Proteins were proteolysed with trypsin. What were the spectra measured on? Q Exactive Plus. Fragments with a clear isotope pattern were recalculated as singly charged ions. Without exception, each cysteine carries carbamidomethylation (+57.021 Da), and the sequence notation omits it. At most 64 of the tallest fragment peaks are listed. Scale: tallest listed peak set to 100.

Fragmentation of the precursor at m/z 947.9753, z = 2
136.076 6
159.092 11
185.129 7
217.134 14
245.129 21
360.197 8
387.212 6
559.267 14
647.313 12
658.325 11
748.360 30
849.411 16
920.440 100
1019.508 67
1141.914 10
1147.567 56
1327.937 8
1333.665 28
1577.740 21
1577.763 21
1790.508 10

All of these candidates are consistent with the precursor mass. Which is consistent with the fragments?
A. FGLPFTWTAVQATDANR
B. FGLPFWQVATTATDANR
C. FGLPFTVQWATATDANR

Candidate B. Matching the b and y ions to the spectrum gives 4 for A, 9 for B and 5 for C.

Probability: 99%
Peak assignments: 159.09 immonium W, 217.13 int PF-CO, 245.13 int PF, 360.20 y3, 559.27 int PFWQ, 647.31 y6, 658.33 y12-H2O 2+, 748.36 y7, 849.41 y8, 920.44 y9, 1019.51 y10, 1147.57 y11, 1333.67 y12, 1577.76 y14